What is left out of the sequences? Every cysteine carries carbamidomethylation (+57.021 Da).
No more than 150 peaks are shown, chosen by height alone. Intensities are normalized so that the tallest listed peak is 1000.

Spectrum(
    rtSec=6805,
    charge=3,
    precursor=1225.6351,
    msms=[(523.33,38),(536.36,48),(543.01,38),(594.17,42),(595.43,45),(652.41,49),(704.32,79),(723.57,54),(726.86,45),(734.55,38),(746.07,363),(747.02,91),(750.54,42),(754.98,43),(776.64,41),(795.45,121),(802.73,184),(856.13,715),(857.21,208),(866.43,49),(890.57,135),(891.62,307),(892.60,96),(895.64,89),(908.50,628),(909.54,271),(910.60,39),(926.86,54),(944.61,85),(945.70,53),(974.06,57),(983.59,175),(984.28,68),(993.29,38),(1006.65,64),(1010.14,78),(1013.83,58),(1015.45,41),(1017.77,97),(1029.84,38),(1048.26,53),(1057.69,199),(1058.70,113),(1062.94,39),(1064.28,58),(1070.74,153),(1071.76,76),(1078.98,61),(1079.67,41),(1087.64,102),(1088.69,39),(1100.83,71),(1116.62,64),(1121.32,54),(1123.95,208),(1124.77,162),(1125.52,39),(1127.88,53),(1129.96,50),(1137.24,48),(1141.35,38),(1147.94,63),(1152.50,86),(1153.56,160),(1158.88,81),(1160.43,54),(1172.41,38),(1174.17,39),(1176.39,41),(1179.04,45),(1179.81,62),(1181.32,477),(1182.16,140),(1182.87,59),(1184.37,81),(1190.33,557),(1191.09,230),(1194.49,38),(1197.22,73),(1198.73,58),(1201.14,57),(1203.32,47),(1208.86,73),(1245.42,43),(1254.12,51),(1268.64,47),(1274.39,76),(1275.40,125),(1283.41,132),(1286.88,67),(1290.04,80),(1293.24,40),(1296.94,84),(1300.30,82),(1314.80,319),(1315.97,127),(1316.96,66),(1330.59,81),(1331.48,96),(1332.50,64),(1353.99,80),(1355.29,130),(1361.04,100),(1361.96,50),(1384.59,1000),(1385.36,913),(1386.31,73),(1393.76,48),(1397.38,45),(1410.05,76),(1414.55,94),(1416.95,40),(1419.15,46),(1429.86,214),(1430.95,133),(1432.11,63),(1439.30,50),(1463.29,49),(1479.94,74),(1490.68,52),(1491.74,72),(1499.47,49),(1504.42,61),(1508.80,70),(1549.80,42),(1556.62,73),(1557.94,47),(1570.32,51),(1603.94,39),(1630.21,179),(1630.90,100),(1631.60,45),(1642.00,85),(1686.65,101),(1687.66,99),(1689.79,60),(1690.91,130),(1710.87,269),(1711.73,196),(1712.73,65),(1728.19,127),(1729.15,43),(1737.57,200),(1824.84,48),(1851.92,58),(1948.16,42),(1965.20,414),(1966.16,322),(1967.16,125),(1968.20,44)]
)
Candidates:
#1 LIAGPAANSLPPIVDPDPLIPCDLM(+15.99)DGRDAFLTLA (90%)
Modifications: oxidation on M25
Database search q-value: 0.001
Species: Homo sapiens
Neutral mass: 3673.883 Da
Termini: one end was not made by the enzyme
Fragment ions: y7 750.54; y15 1710.87; y15^2+ 856.13; y18^2+ 1017.77; y20^2+ 1123.95; y21^2+ 1181.32; y25^2+ 1384.59; b6 523.33; b9 795.45; b10 908.50; b14 1314.80; b15 1429.86; b17 1642.00; b20 1965.20; b28^2+ 1463.29; b31^2+ 1630.21; b32^2+ 1686.65; b10-18 890.57; b10-17 891.62; b13-17 1198.73; b10-17 isotope 892.60; b10 isotope 909.54; b14 isotope 1315.97; b15 isotope 1430.95; y15 isotope 1711.73; b20 isotope 1966.16

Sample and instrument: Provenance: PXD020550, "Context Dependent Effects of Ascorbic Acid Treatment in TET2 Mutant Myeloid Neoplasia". Taxon: Homo sapiens. Peptides were generated by digestion with trypsin. Acquisition details: instrument LTQ Orbitrap Elite, fragmentation CID. The fragment scans are low resolution (about ±0.5 m/z).